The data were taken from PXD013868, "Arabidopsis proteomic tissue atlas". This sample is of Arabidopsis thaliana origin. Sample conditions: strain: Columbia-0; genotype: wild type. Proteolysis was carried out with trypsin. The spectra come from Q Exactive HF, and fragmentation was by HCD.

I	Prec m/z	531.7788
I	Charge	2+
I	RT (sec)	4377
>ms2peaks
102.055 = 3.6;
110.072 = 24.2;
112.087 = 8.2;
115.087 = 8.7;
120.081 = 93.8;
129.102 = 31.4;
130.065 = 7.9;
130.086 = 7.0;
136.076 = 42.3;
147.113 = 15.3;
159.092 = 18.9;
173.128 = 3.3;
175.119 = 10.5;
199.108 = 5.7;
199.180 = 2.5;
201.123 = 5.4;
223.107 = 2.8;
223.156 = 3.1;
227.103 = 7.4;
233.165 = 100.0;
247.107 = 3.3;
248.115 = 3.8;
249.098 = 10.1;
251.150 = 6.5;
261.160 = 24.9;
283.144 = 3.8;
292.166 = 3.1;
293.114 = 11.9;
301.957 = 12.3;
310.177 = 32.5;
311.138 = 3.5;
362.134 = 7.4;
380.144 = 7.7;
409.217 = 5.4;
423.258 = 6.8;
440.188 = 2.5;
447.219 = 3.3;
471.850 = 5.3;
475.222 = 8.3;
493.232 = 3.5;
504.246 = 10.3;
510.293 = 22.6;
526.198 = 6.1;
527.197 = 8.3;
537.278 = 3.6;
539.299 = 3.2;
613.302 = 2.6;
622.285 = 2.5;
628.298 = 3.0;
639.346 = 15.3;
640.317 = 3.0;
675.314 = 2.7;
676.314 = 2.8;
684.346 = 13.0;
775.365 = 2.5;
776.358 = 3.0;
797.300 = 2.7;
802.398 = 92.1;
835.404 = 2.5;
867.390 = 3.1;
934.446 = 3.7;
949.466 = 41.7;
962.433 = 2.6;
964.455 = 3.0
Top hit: IFYESLYK
ID confidence: high
Lower-ranked matches: n/a
Chemical formula: C53H75N9O14 | Calculated monoisotopic mass: 1061.5433 Da | Error: -0.3 ppm | Explained intensity: 69% | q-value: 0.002 | Precursor neutral mass: 1061.543 Da
Peak identities:
147.113: y1
310.177: y2
423.258: y3
510.293: y4
802.398: y6
949.466: y7
261.160: b2
129.102: y1-H2O
130.086: y1-NH3
292.166: y2-H2O
622.285: b5-H2O
233.165: a2
173.128: internal SL-CO
201.123: internal SL
283.144: internal FY-CO
293.114: internal YE
311.138: internal FY
362.134: internal YES-H2O
380.144: internal YES
493.232: internal YESL
102.055: Imm-E
120.081: Imm-F
136.076: Imm-Y